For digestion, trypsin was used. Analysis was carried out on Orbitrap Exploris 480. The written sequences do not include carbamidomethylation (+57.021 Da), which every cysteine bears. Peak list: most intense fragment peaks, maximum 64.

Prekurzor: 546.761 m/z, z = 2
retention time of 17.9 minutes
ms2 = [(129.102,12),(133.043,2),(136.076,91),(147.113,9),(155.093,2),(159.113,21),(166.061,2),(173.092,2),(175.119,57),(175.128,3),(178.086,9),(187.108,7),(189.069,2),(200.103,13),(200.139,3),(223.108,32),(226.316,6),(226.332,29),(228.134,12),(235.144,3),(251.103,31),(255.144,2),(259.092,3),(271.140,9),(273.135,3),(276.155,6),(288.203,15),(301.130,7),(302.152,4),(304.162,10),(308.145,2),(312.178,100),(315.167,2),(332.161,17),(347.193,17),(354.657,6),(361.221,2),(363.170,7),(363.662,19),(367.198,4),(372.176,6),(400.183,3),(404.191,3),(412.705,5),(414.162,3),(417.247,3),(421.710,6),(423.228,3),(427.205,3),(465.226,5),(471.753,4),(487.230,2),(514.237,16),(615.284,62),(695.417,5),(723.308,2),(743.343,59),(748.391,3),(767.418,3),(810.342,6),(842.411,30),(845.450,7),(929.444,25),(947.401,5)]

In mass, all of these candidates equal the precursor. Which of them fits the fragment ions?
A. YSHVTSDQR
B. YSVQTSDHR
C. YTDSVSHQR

YSVQTSDHR (B).

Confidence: 90%
Fragment annotation:
136.076	Y immonium
159.113	internal SV-28
175.119	y1
187.108	internal SV
200.139	internal VQ-28
223.108	a2
228.134	internal VQ
251.103	b2
308.145	y5^2
312.178	y2
315.167	internal SVQ
332.161	b3-18
363.170	y6-18^2
363.662	y6-17^2
372.176	y6^2
412.705	y7-18^2
421.710	y7^2
427.205	y3
465.226	y8^2
514.237	y4
615.284	y5
743.343	y6
842.411	y7
929.444	y8